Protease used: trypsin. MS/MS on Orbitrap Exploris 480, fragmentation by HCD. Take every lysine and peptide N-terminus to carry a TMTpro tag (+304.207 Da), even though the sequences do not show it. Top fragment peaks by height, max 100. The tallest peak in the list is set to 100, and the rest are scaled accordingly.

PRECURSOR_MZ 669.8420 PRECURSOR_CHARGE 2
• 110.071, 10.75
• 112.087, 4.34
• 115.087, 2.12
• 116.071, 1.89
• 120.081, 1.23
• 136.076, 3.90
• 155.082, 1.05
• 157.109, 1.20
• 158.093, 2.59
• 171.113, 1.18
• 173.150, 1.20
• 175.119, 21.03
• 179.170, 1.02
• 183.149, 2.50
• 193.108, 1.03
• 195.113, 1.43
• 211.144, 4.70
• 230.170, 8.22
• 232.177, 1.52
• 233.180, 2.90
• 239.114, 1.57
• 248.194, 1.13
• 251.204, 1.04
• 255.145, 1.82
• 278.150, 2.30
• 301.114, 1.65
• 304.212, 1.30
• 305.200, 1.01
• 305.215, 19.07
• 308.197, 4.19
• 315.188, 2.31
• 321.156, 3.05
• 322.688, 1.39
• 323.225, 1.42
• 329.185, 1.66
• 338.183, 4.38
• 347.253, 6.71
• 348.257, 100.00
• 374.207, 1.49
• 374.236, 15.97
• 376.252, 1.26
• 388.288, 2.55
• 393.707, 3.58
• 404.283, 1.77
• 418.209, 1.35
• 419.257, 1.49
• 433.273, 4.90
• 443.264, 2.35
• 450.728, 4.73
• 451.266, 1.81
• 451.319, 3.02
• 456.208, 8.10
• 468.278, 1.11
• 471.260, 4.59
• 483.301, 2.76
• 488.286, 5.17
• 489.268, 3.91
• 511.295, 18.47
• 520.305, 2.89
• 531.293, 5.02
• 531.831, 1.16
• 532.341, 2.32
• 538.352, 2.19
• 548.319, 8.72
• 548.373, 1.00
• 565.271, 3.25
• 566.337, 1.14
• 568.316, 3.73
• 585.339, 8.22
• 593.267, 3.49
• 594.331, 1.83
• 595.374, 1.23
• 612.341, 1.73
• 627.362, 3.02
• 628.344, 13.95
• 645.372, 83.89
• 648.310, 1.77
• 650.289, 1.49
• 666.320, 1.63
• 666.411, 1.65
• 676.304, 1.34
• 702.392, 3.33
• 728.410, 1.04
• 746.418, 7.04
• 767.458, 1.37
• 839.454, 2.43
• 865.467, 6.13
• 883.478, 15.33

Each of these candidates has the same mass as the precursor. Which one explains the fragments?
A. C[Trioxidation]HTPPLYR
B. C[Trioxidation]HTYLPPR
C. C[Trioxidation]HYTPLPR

A. How many b and y ions match? 9 for A, 6 for B and 5 for C.

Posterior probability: 0.90
Peak annotations: 645.37 is y5, 175.12 is y1, 305.22 is whole tag, 883.48 is y7, 628.34 is y5-NH3, 110.07 is immonium H, 548.32 is y4, 456.21 is b1, 746.42 is y6, 865.47 is y7-H2O, 531.29 is y4-NH3, 211.14 is PL internal, 471.26 is PPLY internal, 338.18 is y2, 112.09 is immonium R-NH3, 308.20 is PPL internal, 136.08 is immonium Y, 593.27 is b2, 565.27 is a2, 321.16 is y2-NH3, 158.09 is y1-NH3, 183.15 is PL-CO internal, 451.27 is y3, 666.32 is a3, 239.11 is HT internal, 374.21 is PLY internal, 195.11 is PP internal, 676.30 is b3-H2O, 157.11 is y1-H2O, 728.41 is y6-H2O